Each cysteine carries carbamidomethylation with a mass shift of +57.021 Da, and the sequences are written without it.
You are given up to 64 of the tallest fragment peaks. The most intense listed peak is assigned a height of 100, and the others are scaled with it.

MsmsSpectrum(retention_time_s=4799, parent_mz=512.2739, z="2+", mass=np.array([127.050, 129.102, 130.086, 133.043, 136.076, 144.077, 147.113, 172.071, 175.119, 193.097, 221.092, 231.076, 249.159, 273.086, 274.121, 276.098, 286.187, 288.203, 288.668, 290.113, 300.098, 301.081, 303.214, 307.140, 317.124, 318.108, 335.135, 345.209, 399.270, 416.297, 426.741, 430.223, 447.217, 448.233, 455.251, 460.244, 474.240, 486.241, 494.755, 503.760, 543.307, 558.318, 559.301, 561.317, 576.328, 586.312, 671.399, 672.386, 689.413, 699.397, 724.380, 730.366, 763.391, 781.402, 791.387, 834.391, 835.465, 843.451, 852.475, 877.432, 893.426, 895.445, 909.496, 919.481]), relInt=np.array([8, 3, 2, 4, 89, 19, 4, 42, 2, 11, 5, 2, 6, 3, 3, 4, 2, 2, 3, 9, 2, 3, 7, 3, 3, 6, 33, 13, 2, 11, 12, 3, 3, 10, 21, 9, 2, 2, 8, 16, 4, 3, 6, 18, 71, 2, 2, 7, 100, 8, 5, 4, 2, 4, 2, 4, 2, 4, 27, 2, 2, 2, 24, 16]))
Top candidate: NGYLCLRK
Chance of being right: 99%
Modified residues: only the fixed ones
Formula: C44H74N14O12S
Calculated mass: 1022.5331 Da
Mass error: +0.1 ppm
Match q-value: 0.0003
Measured neutral mass: 1022.533 Da
Identified fragments: 129.102 y1-H2O, 130.086 y1-NH3, 133.043 imm. C(cam), 136.076 imm. Y, 144.077 a2, 147.113 y1, 172.071 b2, 193.097 internal GY-CO, 221.092 internal GY, 274.121 internal LC, 286.187 y2-NH3, 288.668 y4^2+, 303.214 y2, 307.140 a3, 317.124 b3-H2O, 318.108 b3-NH3, 335.135 b3, 345.209 y5^2+, 399.270 y3-NH3, 416.297 y3, 426.741 y6^2+, 430.223 internal CLR, 455.251 y7^2+, 503.760 parent-NH3^2+, 543.307 internal LCLR, 558.318 y4-H2O, 559.301 y4-NH3, 576.328 y4, 672.386 y5-NH3, 689.413 y5, 852.475 y6, 877.432 b7, 909.496 y7

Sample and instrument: Protein cleavage by trypsin. The measurements used Orbitrap Exploris 480 as the mass spectrometer and HCD for fragmentation.